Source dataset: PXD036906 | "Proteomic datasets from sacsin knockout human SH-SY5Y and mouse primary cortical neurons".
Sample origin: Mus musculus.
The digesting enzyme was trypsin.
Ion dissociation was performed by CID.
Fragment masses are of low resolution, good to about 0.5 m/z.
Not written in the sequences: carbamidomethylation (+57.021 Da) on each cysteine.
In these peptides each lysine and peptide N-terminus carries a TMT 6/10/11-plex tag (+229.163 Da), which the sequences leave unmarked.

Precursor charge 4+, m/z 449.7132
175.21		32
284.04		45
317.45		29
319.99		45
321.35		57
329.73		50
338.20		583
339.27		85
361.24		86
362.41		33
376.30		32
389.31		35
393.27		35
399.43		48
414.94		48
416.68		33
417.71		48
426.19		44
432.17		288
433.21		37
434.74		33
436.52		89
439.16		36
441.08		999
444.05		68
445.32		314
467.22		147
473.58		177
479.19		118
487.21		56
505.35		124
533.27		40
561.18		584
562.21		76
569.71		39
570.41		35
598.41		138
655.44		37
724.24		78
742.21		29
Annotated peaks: 175.21 y1, 361.24 y2, 533.27 y4, 505.35 y8++, 569.71 y9++, 598.41 y10++, 655.44 y11++, 487.21 b2, 441.08 b10+++
Top candidate: EQNGETHHTGDWR
P(correct): 99%
Modified residues: only the fixed ones; Chemical formula: C72[13C]4H111N24[15N]O26; Calculated mass: 1794.8237 Da; Backbone bonds with an ion: 8 of 12; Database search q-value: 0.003; From protein: G-protein-signaling modulator 1 (Gpsm1, Q6IR34); Location: 424-436; Organism: Mus musculus; Neutral mass: 1794.824 Da